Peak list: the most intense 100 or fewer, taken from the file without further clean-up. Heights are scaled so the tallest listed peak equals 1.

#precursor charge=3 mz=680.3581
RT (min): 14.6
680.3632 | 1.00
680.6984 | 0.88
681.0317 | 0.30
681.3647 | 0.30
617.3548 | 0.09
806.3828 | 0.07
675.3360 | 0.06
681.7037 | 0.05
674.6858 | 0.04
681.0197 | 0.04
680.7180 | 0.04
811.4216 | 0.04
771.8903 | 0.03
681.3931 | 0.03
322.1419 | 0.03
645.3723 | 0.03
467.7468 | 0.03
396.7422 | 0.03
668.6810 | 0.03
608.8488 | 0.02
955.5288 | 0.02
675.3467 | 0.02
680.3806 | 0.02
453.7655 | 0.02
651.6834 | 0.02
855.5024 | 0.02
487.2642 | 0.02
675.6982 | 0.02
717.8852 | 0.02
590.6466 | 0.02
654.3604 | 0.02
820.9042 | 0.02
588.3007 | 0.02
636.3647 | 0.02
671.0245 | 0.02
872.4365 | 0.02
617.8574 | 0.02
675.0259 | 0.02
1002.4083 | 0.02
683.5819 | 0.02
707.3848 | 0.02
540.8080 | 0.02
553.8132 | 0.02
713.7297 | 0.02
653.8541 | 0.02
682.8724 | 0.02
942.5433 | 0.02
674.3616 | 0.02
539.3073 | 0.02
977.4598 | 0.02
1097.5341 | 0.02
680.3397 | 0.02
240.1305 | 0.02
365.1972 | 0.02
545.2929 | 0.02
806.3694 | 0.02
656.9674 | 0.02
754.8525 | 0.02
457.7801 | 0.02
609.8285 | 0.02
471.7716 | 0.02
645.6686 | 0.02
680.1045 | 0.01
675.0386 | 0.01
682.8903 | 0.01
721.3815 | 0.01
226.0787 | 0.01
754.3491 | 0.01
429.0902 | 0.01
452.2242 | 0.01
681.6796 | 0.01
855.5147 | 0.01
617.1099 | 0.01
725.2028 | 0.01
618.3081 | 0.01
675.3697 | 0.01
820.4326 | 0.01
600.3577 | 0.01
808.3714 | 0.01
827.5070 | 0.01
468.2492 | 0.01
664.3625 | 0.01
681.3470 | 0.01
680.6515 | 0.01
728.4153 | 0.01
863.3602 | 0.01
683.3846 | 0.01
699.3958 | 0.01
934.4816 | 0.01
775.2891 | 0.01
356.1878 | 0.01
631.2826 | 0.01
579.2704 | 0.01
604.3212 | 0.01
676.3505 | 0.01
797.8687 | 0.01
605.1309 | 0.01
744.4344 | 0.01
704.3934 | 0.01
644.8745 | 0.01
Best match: (ac)-SIRVTQKSYKMSTSGPRA
P(correct): 90%
Elemental formula: C86H147N27O28S
Monoisotopic mass: 2038.0630 Da
Explained intensity: 70%
Bond coverage: 9 of 17
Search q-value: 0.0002
Precursor neutral mass: 2038.052 Da
Ion assignments: [(487.2642, "y5"), (588.3007, "y6 +T"), (675.3467, "y7 +S"), (806.3828, "y8 +M"), (934.4816, "y9 +K"), (467.7468, "y9++"), (1097.5341, "y10 +Y"), (955.5288, "y17++"), (855.5024, "b7"), (942.5433, "b8 +S"), (471.7716, "b8++"), (617.3548, "b10++ +YK"), (682.8724, "b11++ +M"), (820.4326, "b14++ +STS"), (608.8488, "b10-NH3++"), (717.8852, "b12-NH3++"), (811.4216, "b14-H2O++"), (674.3616, "p-H2O+++"), (674.6858, "p-NH3+++"), (680.3632, "p+++"), (468.2492, "y9++ M+1"), (617.8574, "b10++ M+1"), (675.0259, "p-NH3+++ M+1"), (676.3505, "y7 M+1"), (680.6984, "p+++ M+1"), (681.0317, "p+++ M+2"), (681.3647, "p+++ M+3")]

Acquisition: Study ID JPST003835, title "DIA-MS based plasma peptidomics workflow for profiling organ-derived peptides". The sample originates from Mus musculus. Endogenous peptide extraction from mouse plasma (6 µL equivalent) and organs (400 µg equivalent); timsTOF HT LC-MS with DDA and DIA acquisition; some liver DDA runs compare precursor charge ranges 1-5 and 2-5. Peptides analyzed as is, no protease digest. What were the spectra measured on? timsTOF HT.